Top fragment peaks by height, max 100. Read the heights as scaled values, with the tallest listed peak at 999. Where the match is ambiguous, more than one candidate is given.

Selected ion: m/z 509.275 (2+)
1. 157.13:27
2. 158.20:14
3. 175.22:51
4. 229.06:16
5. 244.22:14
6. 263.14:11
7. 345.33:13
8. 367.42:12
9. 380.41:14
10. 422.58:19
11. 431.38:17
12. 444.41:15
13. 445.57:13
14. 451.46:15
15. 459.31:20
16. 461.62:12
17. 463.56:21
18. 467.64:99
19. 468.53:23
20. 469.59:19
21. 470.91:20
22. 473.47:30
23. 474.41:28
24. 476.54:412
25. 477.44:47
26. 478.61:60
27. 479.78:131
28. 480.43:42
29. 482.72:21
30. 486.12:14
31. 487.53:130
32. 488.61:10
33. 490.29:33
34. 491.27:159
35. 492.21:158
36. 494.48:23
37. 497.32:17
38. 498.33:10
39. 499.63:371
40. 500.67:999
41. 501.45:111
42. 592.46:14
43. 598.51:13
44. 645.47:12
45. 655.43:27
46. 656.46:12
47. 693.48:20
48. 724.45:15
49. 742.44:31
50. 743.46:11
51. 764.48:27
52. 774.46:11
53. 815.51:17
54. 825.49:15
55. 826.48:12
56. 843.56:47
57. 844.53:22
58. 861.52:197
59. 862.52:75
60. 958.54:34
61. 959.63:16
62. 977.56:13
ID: RPATATGSTR, 0.99
Mods: none
Formula: C40H72N16O15
Explained intensity: 38%
Cleavages seen: 5 of 9
Residues whose order the peaks leave open: A3-G7
Peak labels:
  500.67 precursor-H2O²⁺
  861.52 y9
  862.52 y9+i
  175.22 y1
  480.43 b5-NH3
  742.44 b8
  764.48 y8
  655.43 b7
  157.13 y1-H2O
  656.46 b7+i
  743.46 b8+i

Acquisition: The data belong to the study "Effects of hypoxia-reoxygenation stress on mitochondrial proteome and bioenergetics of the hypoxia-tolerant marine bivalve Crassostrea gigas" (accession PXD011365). Biological source: Magallana gigas. Sample details: material: gill mitochondria. Cleavage enzyme: trypsin. Fragmentation by CID. Fragments were measured at unit resolution, so match them within 0.5 m/z.